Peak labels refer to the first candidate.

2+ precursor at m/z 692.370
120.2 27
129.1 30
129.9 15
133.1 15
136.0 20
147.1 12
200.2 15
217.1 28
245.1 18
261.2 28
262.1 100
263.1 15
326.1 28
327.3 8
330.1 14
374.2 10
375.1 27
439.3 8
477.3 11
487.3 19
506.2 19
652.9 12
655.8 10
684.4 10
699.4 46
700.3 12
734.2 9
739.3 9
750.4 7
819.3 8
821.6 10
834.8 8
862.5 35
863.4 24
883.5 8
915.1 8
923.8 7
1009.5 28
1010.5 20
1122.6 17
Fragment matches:
* 147.1 = y1
* 261.2 = y2
* 374.2 = y3
* 487.3 = y4
* 699.4 = y6
* 862.5 = y7
* 1009.5 = y8
* 1122.6 = y9
* 262.1 = b2
* 375.1 = b3
* 129.1 = y1-H2O
* 245.1 = b2-NH3
* 136.0 = imm Y
* 700.3 = y6 isotope
* 863.4 = y7 isotope
Hits: {"FNIFYPDLINK": 0.99}
Modified residues: none
Chemical formula: C68H98N14O17
Calculated mass: 1382.7234 Da
Intensity explained: 57%
Bonds covered: 8 of 10
Taxon: Xenopus laevis
Measured neutral mass: 1382.725 Da
Order not fixed by the main ion series: F1-N2, P6-D7

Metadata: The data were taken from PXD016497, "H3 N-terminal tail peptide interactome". Derived from Xenopus laevis. Experimental condition: material: egg extract; extract: biotinylated H3.3 N-terminal tail peptide pull-down, streptavidin beads. Digestion was done with trypsin. The instrument in this experiment was Orbitrap Fusion; ions were fragmented by HCD. Fragment tolerance: 0.5 m/z.